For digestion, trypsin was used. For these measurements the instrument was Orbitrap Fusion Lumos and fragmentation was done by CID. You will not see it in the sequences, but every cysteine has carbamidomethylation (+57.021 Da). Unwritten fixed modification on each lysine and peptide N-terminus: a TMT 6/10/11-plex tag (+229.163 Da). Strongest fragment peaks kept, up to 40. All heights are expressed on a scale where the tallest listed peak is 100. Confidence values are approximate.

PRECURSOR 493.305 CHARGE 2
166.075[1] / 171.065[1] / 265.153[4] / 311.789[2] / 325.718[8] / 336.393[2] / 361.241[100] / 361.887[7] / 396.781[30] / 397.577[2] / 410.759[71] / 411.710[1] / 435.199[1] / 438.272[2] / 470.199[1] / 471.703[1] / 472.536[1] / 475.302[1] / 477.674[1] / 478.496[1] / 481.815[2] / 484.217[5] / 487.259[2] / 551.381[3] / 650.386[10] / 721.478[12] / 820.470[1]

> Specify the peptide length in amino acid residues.
Number of residues: 7.

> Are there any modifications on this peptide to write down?
The answer is no.

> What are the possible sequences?
1. AHLVAVF 0.90

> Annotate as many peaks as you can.
y2 at 265.15, b4^2 at 325.72, b5^2 at 361.24, b6^2 at 410.76, b2 at 438.27, b5 at 721.48

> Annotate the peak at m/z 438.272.
m/z 438.272 = b2; the first 2 residues (AH), charge 1+.

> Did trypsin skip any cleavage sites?
No.

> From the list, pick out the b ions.
b2, b4, b5 and b6.

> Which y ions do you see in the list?
y2.